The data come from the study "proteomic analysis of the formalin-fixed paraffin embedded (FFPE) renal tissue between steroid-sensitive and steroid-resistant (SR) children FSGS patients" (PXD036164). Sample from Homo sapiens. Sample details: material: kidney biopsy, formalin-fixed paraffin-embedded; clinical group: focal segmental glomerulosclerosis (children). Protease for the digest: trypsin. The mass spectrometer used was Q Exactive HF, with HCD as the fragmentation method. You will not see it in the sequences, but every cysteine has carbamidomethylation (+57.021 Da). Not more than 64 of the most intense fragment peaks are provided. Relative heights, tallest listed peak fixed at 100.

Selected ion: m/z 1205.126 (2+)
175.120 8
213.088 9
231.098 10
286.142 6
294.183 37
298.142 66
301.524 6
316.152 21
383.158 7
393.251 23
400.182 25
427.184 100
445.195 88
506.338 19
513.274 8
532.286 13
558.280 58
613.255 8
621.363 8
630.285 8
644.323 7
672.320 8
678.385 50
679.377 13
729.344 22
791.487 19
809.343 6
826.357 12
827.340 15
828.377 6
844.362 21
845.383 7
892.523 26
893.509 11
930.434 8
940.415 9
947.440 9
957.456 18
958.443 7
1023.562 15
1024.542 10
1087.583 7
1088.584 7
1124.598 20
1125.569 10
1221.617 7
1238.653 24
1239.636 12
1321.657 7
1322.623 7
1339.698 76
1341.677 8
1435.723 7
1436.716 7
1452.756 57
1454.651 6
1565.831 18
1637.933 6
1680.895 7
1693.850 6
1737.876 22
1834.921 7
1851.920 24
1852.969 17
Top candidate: [+27.9949]-SVTELNGDIITNTMTLGDIVFK (prob. 0.90)
PTMs: formylation on the N-terminus; Calculated mass: 2408.2145 Da; Share of listed intensity explained: 67%; Backbone bonds with an ion: 17 of 21; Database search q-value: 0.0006; Stretches of unproven order: S1-T3, T15-L16, F21-K22
Assigned peaks:
213.088 → internal TE-H2O
231.098 → internal TE
286.142 → internal GDI
294.183 → y2
298.142 → b3-H2O
316.152 → b3
393.251 → y3
400.182 → internal LNGD
427.184 → b4-H2O
445.195 → b4
506.338 → y4
558.280 → b5
621.363 → y5
672.320 → b6
678.385 → y6
729.344 → b7
826.357 → b8-H2O
827.340 → b8-NH3
844.362 → b8
892.523 → y8
957.456 → b9
1023.562 → y9
1124.598 → y10
1221.617 → y11-NH3
1238.653 → y11
1339.698 → y12
1680.895 → y15
1834.921 → y17-NH3